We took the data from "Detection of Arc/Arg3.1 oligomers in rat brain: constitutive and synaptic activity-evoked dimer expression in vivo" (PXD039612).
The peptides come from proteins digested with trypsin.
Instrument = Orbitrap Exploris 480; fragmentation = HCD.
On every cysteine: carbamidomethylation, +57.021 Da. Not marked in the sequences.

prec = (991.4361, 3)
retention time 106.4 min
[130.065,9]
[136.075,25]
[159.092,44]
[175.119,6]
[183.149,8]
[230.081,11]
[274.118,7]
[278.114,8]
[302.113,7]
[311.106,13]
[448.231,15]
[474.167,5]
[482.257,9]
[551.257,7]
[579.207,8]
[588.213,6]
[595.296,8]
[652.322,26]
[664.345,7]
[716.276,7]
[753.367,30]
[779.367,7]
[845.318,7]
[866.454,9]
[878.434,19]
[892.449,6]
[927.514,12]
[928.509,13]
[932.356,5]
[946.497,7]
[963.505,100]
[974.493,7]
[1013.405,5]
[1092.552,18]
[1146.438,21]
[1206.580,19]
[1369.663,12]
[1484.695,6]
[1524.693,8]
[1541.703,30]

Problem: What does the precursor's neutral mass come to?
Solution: By the relation M = (m/z − 1.00728) × 3, M is 2971.286 Da.

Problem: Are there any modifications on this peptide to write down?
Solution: Yes, oxidation on M2.

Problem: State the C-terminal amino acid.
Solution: Arginine, written R.

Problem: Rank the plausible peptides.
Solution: YM[+15.9949]YNQESVDWVGDYNEPLTGFSWR
ID confidence: secure

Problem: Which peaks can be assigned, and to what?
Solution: 175.119 y1, 448.231 y3, 595.296 y4, 652.322 y5, 753.367 y6, 866.454 y7, 963.505 y8, 482.257 y8++, 1092.552 y9, 1206.580 y10, 1369.663 y11, 1484.695 y12, 1541.703 y13, 311.106 b2, 474.167 b3, 588.213 b4, 716.276 b5, 845.318 b6, 932.356 b7, 1146.438 b9, 1524.693 y13-NH3, 1013.405 b8-H2O, 274.118 int(SW), 278.114 int(YN), 302.113 int(DW), 136.075 immonium Y, 159.092 immonium W

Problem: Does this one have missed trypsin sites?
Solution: No missed cleavages.

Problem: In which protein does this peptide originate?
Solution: Atlastin-1 (Atl1, Q6PST4), residues 90 to 113 (shared; other genes: 1).

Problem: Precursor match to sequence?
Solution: Calculated m/z 991.4326 implies an error of +3.5 ppm.